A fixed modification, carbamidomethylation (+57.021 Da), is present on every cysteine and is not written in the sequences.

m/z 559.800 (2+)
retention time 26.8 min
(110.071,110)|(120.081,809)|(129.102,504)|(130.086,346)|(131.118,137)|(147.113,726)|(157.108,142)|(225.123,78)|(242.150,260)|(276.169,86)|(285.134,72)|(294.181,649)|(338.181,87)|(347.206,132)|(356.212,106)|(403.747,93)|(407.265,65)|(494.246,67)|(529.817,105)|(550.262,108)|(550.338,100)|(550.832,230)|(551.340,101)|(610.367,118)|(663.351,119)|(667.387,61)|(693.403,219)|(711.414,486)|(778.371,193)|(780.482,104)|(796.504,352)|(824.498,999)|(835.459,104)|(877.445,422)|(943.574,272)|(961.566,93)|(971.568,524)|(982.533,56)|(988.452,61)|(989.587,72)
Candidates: {"IQVDIGGGTMK": 0.99}
Share of listed intensity explained: 30%
Backbone bonds with an ion: 5 of 10
Measured neutral mass: 1117.585 Da
Specificity: one end was not made by the enzyme
Order not fixed by the main ion series: I1-Q2, G6-M10
Identified fragments:
y(1)-H2O: 129.102
y(1)-NH3: 130.086
y(1): 147.113
b(2)-NH3: 225.123
b(2): 242.150
y(10)-H2O++: 494.246
y(6): 550.262
y(7): 663.351
y(8): 778.371
y(9): 877.445

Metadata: The sample derives from Scophthalmus maximus. Sample details: material: liver lipid droplets; time: 48 hours post-injection; treatment: PBS injection (control). Protease: trypsin. Data were collected with HCD fragmentation on Q Exactive HF.